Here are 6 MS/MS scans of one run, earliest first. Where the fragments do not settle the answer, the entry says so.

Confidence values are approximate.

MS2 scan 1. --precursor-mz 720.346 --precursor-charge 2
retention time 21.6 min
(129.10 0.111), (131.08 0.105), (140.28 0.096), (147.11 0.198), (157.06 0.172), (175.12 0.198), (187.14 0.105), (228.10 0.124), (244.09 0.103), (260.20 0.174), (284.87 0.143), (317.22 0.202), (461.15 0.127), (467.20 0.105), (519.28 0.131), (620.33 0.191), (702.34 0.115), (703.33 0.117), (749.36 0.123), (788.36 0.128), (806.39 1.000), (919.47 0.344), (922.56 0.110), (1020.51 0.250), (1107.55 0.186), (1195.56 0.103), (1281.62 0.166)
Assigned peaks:
| m/z | ion |
|---|---|
| 147.11 | y(1) +K |
| 260.20 | y(2) +L |
| 317.22 | y(3) +G |
| 519.28 | y(5) +SD |
| 620.33 | y(6) +T |
| 749.36 | y(7) +E |
| 806.39 | y(8) +G |
| 919.47 | y(9) +I |
| 1020.51 | y(10) +T |
| 1107.55 | y(11) +S |
| 1281.62 | y(13) +SS |
| 129.10 | y(1)-H2O |
| 228.10 | b(3)-H2O |
| 131.08 | a(2) |
Candidate: ASSSSTIGETSDGLK (99%)
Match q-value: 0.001

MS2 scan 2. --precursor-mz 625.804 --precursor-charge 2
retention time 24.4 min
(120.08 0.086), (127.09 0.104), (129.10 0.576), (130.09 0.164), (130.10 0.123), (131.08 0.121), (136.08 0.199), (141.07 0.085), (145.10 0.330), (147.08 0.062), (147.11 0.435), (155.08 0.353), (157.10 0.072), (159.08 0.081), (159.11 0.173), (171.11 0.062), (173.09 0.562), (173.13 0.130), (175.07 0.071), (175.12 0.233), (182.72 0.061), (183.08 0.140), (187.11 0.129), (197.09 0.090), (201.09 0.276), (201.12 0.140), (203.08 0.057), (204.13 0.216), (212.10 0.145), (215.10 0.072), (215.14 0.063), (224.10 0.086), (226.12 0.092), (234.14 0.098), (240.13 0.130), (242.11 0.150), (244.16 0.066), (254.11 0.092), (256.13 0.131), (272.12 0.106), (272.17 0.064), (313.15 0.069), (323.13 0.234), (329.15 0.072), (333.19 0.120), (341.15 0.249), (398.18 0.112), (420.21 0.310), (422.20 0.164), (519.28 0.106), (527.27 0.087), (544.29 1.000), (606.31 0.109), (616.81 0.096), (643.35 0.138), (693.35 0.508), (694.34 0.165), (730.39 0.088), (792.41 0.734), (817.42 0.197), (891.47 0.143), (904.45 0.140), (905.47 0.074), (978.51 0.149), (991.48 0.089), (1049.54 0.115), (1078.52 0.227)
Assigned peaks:
| m/z | ion |
|---|---|
| 147.11 | y(1) +K |
| 544.29 | y(4) +PNW |
| 643.35 | y(5) +V |
| 730.39 | y(6) +S |
| 817.42 | y(7) +S |
| 904.45 | y(8) +S |
| 991.48 | y(9) +S |
| 1078.52 | y(10) +S |
| 173.09 | b(2) +AT |
| 129.10 | y(1)-H2O |
| 130.09 | y(1)-NH3 |
| 527.27 | y(4)-NH3 |
| 155.08 | b(2)-H2O |
| 242.11 | b(3)-H2O |
| 329.15 | b(4)-H2O |
| 145.10 | a(2) |
| 398.18 | int(PNW) |
Candidate: ATSSSSSVPNWK (99%)
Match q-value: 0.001

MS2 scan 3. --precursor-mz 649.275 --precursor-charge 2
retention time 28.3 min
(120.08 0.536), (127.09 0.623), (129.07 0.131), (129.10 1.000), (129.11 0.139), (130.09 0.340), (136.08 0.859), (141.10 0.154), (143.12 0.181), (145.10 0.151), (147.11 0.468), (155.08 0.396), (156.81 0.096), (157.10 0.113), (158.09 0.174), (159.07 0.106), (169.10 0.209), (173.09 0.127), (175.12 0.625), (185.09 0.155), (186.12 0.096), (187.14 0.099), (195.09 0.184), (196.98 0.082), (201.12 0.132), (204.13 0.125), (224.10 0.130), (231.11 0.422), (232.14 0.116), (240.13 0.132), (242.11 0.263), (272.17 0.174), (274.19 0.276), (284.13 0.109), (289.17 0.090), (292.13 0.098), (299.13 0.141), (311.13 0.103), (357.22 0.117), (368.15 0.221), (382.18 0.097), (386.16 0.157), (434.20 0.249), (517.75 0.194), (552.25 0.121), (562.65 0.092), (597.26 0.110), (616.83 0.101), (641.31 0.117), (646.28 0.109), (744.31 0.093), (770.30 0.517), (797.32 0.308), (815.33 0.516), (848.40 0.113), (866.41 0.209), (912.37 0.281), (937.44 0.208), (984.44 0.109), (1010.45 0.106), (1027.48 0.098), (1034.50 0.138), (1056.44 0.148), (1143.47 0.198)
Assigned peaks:
| m/z | ion |
|---|---|
| 175.12 | y(1) +R |
| 434.20 | y(4) +GSD |
| 597.26 | y(5) +Y |
| 815.33 | y(6) +W[Dioxidation] |
| 912.37 | y(7) +P |
| 1056.44 | y(9) +GS |
| 1143.47 | y(10) +S |
| 155.08 | b(2) +GP |
| 242.11 | b(3) +S |
| 299.13 | b(4) +G |
| 386.16 | b(5) +S |
| 158.09 | y(1)-NH3 |
| 797.32 | y(6)-H2O |
| 224.10 | b(3)-H2O |
| 368.15 | b(5)-H2O |
| 127.09 | a(2) |
| 129.11 | imm. R |
| 136.08 | imm. Y |
Candidate: GPSGSPW[Dioxidation]YGSDR (90%)
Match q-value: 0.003

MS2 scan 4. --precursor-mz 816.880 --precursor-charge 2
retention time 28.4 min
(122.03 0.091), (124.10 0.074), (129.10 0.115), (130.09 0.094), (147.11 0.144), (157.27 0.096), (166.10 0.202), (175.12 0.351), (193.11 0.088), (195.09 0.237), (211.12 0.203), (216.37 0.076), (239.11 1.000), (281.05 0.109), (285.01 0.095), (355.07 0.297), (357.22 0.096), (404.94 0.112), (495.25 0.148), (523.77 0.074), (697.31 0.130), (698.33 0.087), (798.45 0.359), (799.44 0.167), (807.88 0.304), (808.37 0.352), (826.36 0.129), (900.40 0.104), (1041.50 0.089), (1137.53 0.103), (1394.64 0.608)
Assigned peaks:
| m/z | ion |
|---|---|
| 147.11 | y(1) +K |
| 495.25 | y(4) +W[Trp->Kynurenin]SA |
| 697.31 | y(6) +SD |
| 826.36 | y(7) +E |
| 1394.64 | y(13) |
| 239.11 | b(2) +HT |
| 129.10 | y(1)-H2O |
| 130.09 | y(1)-NH3 |
| 211.12 | a(2) |
| 807.88 | p-H2O++ |
| 808.37 | p-NH3++ |
Candidate: HTPEGATLESDW[Trp->Kynurenin]SAK (40%)

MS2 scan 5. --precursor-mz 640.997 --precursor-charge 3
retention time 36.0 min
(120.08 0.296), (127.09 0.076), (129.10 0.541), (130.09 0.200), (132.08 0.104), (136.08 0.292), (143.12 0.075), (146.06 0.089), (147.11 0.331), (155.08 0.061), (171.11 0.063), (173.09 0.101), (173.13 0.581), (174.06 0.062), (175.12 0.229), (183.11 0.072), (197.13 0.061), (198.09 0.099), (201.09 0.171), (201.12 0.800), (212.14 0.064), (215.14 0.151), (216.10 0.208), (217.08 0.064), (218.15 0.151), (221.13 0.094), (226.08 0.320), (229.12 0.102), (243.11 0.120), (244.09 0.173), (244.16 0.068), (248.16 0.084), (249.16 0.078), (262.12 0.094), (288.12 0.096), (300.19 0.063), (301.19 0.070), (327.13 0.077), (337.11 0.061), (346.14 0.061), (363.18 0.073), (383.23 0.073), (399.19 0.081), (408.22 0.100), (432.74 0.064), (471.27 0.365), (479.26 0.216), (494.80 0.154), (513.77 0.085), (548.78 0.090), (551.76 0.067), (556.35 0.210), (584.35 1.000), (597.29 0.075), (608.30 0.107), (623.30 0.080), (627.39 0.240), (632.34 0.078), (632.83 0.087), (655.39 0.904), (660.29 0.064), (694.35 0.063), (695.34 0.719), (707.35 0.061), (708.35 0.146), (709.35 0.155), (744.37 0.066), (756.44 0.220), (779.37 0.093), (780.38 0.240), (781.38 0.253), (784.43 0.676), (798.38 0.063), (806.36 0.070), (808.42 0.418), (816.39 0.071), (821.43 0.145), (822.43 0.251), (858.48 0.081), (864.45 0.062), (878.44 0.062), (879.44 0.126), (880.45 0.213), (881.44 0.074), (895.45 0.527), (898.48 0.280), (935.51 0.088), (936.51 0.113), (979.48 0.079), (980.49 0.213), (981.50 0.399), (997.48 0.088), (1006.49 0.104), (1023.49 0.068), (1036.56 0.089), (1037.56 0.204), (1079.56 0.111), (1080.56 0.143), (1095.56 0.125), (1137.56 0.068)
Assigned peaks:
| m/z | ion |
|---|---|
| 147.11 | y(1) +K |
| 218.15 | y(2) +A |
| 408.22 | y(3) +W[Trp->Kynurenin] |
| 479.26 | y(4) +A |
| 608.30 | y(5) +E |
| 695.34 | y(6) +S |
| 808.42 | y(7) +L |
| 895.45 | y(8) +S |
| 1137.56 | y(10) +NQ |
| 471.27 | b(5) |
| 584.35 | b(6) +L |
| 655.39 | b(7) +A |
| 784.43 | b(8) +E |
| 898.48 | b(9) +N |
| 513.77 | b(10)++ +Q |
| 129.10 | y(1)-H2O |
| 130.09 | y(1)-NH3 |
| 201.12 | y(2)-NH3 |
| 1006.49 | y(9)-NH3 |
| 781.38 | y(15)-NH3++ |
| 120.08 | b(2)-NH3++ |
| 881.44 | b(9)-NH3 |
| 1095.56 | b(11)-H2O |
| 548.78 | b(11)-NH3++ |
| 556.35 | a(6) |
| 627.39 | a(7) |
| 756.44 | a(8) |
| 143.12 | int(GL-CO) |
| 171.11 | int(GL) |
| 173.09 | int(AE-CO) |
| 198.09 | int(QS-H2O) |
| 201.09 | int(AE) |
| 216.10 | int(QS) |
| 226.08 | int(EN-H2O) |
| 243.11 | int(NQ) |
| 244.09 | int(EN) |
| 262.12 | int(AW[Trp->Kynurenin]) |
| 288.12 | int(SEA) |
Candidate: RVSAGLAENQSLSEAW[Trp->Kynurenin]AK (90%)
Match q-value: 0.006
Protein match: Photosystem II CP47 reaction center protein (psbB, P56777)

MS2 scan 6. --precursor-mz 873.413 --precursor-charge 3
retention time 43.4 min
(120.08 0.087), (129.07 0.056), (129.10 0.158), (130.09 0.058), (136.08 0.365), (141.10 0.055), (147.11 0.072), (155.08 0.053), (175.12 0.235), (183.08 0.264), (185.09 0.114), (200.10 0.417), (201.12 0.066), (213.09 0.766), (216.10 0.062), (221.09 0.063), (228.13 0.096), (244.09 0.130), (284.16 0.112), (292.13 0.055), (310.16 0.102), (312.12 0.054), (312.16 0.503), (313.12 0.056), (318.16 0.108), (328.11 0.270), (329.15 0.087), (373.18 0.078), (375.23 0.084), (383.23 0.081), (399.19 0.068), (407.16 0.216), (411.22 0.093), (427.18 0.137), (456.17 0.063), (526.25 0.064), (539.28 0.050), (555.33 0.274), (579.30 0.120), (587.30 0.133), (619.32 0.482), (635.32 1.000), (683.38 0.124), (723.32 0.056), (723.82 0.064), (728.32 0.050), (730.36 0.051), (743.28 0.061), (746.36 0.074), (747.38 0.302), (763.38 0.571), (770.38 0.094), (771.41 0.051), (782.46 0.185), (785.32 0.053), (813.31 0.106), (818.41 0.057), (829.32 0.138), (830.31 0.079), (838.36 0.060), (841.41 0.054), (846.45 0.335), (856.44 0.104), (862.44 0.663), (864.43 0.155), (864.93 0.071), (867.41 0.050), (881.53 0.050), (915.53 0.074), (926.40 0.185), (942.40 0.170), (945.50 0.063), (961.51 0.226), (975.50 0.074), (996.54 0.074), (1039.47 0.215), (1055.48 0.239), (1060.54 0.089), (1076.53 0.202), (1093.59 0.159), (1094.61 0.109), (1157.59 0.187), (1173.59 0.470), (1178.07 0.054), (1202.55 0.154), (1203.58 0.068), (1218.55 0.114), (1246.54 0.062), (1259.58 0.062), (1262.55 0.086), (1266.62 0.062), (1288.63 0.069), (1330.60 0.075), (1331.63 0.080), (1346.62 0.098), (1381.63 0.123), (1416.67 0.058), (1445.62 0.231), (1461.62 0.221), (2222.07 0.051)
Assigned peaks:
| m/z | ion |
|---|---|
| 175.12 | y(1) +R |
| 375.23 | y(3) +TV |
| 635.32 | y(5) +PM[Dioxidation] |
| 318.16 | y(5)++ |
| 763.38 | y(6) +Q |
| 862.44 | y(7) +V |
| 961.51 | y(8) +V |
| 1076.53 | y(9) +D |
| 1173.59 | y(10) +P |
| 587.30 | y(10)++ |
| 1288.63 | y(11) +D |
| 1416.67 | y(13) +GA |
| 200.10 | b(2) +AQ |
| 329.15 | b(3) +E |
| 813.31 | b(7) |
| 407.16 | b(7)++ |
| 926.40 | b(8) +L |
| 1039.47 | b(9) +L |
| 1202.55 | b(10) +Y |
| 1259.58 | b(11) +G |
| 1330.60 | b(12) +A |
| 1445.62 | b(13) +D |
| 723.32 | b(13)++ |
| 746.36 | y(6)-NH3 |
| 373.18 | y(6)-H2O++ |
| 183.08 | b(2)-NH3 |
| 312.12 | b(3)-NH3 |
| 1381.63 | b(13)-CH4SO |
| 785.32 | a(7) |
| 867.41 | p-H2O+++ |
| 129.07 | int(GA) |
| 185.09 | int(DP-CO) |
| 201.12 | int(TV) |
| 213.09 | int(DP) |
| 221.09 | int(YG) |
| 228.13 | int(VQ) |
| 244.09 | int(GAD) |
| 292.13 | int(YGA) |
| 312.16 | int(PDV) |
| 328.11 | int(DPD) |
| 411.22 | int(PDVV) |
| 427.18 | int(DPDV) |
| 539.28 | int(PDVVQ) |
| 136.08 | imm. Y |
| 723.82 | b(13)++ isotope |
Candidate: AQEEM[Oxidation]AHLLYGADPDVVQPM[Dioxidation]TVR (85%)
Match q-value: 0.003

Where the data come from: The sample was taken from Arabidopsis thaliana. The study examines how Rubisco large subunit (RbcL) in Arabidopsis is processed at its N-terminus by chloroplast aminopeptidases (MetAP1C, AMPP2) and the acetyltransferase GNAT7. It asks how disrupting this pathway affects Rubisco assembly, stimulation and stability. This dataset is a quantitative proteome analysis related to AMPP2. Digestion: trypsin. The instrument in this experiment was Orbitrap Exploris 480; ions were fragmented by HCD.